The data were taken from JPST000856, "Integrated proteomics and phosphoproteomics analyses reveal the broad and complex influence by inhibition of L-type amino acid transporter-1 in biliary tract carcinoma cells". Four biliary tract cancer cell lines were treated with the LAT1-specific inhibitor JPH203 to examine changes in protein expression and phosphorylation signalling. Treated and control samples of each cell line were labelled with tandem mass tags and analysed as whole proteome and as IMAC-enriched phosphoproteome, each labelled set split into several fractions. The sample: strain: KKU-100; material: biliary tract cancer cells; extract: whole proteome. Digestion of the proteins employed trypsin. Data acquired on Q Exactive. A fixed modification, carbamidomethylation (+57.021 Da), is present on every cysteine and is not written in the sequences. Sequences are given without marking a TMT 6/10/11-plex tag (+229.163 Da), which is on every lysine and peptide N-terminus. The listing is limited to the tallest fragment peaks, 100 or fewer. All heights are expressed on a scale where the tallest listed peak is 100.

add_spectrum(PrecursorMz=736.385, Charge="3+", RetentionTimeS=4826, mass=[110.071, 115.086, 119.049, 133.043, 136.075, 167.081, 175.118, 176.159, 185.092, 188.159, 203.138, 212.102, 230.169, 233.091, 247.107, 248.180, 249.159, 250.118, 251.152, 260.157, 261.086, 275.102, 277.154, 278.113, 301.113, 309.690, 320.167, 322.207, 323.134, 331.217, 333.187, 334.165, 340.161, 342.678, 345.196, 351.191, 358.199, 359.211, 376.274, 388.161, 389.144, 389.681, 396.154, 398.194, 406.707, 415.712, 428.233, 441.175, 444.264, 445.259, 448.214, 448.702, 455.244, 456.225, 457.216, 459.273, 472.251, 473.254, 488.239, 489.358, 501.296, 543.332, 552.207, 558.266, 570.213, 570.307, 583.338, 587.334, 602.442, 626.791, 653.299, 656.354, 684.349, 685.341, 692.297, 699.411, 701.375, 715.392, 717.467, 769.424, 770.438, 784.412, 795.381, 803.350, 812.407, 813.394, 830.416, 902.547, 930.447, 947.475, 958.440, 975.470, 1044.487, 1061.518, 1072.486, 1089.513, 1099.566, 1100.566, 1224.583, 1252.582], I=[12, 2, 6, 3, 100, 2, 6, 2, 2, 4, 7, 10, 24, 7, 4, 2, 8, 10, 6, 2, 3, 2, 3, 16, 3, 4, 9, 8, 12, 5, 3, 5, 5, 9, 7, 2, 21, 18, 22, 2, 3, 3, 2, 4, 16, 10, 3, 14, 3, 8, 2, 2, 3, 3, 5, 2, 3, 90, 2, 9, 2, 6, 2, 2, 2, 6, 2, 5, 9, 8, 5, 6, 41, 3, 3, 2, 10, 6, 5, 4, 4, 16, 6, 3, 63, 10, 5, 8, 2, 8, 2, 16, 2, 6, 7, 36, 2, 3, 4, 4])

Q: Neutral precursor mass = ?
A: 2206.133 Da, i.e. (m/z − 1.00728) × 3.

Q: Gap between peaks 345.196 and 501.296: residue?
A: Gap: 156.100 | Match: arginine (R) | Residue mass: 156.101

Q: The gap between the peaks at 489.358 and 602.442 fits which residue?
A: They sit 113.084 apart, and that matches leucine or isoleucine (L/I) (residue mass 113.084).

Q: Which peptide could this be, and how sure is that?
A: DRVN(+0.98)DVCTN(+0.98)GQDLIK [0.98]

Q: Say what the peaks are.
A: 812.407: b5-18, 1089.513: b7, 230.169: tag ion, 376.274: y1, 358.199: b4^2, 406.707: b5-18^2, 813.394: b5-17, 415.712: b5^2, 489.358: y2, 602.442: y3, 902.547: y6, 1072.486: b7-17, 345.196: b1, 795.381: y12-18^2, 1061.518: a7, 251.152: b2^2, 715.392: b4, 830.416: b5, 653.299: b9^2, 717.467: y4, 803.350: b12^2, 133.043: imm(C(cam)), 301.113: internal N(+0.98)GQ, 583.338: b3-17, 501.296: b2

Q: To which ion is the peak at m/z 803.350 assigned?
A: The annotation at m/z 803.350 is b12^2, which stands for the first 12 residues (DRVNDVCTNGQD), charge 2+.

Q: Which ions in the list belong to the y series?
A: y1, y2, y3, y4 and y6.

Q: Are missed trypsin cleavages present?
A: 1, on the C-terminal side of R2.

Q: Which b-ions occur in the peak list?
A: b1, b2, b4, b5, b7, b9 and b12.